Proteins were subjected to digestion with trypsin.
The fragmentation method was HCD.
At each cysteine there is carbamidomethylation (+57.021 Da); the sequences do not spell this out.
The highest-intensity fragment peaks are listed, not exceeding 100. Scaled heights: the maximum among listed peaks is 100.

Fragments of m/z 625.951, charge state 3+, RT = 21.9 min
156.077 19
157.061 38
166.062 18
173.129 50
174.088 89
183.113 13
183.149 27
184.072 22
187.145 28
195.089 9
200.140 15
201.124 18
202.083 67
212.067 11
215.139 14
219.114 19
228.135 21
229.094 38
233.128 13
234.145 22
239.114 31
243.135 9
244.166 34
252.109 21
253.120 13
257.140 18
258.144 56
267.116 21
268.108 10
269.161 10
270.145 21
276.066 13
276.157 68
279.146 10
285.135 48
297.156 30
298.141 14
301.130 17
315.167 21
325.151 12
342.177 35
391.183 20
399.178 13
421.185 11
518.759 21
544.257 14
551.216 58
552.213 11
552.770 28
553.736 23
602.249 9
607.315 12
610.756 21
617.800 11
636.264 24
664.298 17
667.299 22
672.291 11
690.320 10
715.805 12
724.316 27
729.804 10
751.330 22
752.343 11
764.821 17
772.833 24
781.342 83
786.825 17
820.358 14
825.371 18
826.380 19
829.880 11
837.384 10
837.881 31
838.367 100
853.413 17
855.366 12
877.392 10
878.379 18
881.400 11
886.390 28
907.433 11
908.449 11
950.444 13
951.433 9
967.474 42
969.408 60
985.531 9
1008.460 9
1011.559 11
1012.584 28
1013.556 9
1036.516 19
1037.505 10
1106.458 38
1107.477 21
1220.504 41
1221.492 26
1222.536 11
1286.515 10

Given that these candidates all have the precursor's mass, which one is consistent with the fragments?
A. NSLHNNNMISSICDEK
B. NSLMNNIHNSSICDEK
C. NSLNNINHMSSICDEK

C
A count of matched b and y ions gives 12 for A, 11 for B and 19 for C.

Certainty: secure
Ions assigned: y2 (276.157), y3 (391.183), y4 (551.216), y5 (664.298), y6 (751.330), y7 (838.367), y8 (969.408), y9 (1106.458), y9++ (553.736), y10 (1220.504), y10++ (610.756), y11++ (667.299), y12++ (724.316), y13++ (781.342), y14++ (837.881), y15++ (881.400), b2 (202.083), b3 (315.167), b8 (907.433), y2-H2O (258.144), y7-H2O (820.358), y10-NH3++ (602.249), y12-NH3++ (715.805), y13-NH3++ (772.833), b2-H2O (184.072), b3-H2O (297.156), b3-NH3 (298.141), a2 (174.088), int. SL-CO (173.129), int. SL-H2O (183.113), int. LN-CO (200.140), int. SL (201.124), int. LN (228.135), int. NN (229.094), int. NH (252.109), int. CD (276.066), int. LNN (342.177)